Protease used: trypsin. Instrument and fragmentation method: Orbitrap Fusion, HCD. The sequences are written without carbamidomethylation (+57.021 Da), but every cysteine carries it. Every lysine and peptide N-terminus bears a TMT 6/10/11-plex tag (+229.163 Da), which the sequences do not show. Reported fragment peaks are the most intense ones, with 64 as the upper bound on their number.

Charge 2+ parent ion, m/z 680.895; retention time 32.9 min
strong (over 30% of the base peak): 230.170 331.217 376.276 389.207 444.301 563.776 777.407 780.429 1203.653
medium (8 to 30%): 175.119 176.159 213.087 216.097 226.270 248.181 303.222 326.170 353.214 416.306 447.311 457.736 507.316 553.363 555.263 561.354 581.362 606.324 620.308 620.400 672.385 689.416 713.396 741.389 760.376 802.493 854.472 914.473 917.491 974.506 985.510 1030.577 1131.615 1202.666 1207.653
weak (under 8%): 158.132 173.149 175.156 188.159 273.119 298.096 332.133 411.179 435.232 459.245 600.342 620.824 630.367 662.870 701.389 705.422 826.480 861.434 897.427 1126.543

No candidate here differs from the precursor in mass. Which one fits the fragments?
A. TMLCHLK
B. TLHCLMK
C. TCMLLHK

Option: B; peptide: TLHCLMK.

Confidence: 99%
Marked peaks: 376.28 (y1) | 507.32 (y2) | 620.40 (y3) | 780.43 (y4) | 917.49 (y5) | 459.25 (y5++) | 1030.58 (y6) | 331.22 (b1) | 444.30 (b2) | 581.36 (b3) | 741.39 (b4) | 854.47 (b5) | 985.51 (b6) | 303.22 (a1) | 416.31 (a2) | 553.36 (a3) | 713.40 (a4) | 826.48 (a5) | 672.39 (precursor-NH3++) | 411.18 (internal LHC) | 230.17 (whole tag)